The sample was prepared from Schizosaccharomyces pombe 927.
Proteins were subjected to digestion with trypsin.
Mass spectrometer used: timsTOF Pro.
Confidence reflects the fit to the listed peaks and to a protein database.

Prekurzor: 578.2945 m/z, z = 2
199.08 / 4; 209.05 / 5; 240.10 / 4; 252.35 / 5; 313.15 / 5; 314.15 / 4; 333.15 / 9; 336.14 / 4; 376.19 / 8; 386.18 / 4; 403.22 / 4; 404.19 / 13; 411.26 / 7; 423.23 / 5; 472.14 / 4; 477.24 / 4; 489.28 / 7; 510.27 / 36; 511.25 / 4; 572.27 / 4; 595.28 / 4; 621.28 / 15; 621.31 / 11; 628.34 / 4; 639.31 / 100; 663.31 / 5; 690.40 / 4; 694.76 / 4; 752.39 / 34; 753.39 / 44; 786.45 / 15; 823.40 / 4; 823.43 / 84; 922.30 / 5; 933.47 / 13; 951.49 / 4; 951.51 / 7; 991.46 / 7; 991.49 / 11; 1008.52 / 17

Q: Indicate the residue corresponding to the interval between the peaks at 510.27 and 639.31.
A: The separation is 129.04, consistent with glutamate (E) at residue mass 129.04.

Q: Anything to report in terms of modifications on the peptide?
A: None.

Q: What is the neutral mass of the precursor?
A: Computed: 1154.574 Da. Method: (m/z − 1.00728) × 2.

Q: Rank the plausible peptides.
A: FGQAIESTFR, almost certain

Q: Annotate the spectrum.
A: 423.23 = y3+; 510.27 = y4+; 639.31 = y5+; 752.39 = y6+; 823.43 = y7+; 951.49 = y8+; 1008.52 = y9+; 333.15 = b3+; 404.19 = b4+; 621.31 = y5-H2O+; 933.47 = y8-H2O+; 991.49 = y9-NH3+; 386.18 = b4-H2O+

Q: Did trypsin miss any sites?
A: Zero missed sites.

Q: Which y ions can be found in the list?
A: y3, y4, y5, y6, y7, y8 and y9.

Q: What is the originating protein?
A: GPI transamidase component gaa1 (gaa1, Q9US48), residues 334 to 343.

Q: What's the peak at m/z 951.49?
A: Ion: y8+. m/z: 951.49. Corresponds to the last 8 residues (QAIESTFR), charge 1+.